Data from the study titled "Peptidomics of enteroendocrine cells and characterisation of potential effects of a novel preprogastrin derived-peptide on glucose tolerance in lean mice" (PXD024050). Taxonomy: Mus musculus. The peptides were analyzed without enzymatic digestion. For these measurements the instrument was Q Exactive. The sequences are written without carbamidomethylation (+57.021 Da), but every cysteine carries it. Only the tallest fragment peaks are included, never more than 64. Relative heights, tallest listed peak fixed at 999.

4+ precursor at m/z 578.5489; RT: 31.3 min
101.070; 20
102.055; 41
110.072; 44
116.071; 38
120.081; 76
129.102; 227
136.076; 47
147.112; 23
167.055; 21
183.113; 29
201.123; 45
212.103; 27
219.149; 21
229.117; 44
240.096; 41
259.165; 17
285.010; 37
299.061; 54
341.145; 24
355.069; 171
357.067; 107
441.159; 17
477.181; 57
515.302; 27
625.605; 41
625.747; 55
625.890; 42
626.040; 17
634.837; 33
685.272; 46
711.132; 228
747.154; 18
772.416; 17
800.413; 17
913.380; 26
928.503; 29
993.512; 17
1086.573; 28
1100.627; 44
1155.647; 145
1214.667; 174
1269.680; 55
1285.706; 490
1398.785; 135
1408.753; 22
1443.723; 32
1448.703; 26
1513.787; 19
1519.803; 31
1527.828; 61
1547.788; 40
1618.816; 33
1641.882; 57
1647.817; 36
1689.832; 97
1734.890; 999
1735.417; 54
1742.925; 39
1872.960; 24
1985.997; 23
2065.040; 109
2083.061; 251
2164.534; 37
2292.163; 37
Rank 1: LDPNETNEIANANSRQQIRK, probability 99%
Molecular formula: C94H159N33O35 | Calculated monoisotopic mass: 2310.1676 Da | Error: -0.5 ppm | Cleavages seen: 11 of 19 | Taxon: Mus musculus
Ion assignments: immonium Q at 101.07; immonium E at 102.06; y1-18 at 129.10; y1 at 147.11; a2 at 201.12; b2 at 229.12; int(PNE) at 341.15; y8(2+) at 515.30; y11-17(2+) at 634.84; b8 at 913.38; y17(2+) at 993.51; y9 at 1100.63; y10 at 1214.67; y11 at 1285.71; y12 at 1398.79; y13 at 1527.83; y14 at 1641.88; y15 at 1742.93; y17 at 1986.00; y18-18 at 2065.04; y18 at 2083.06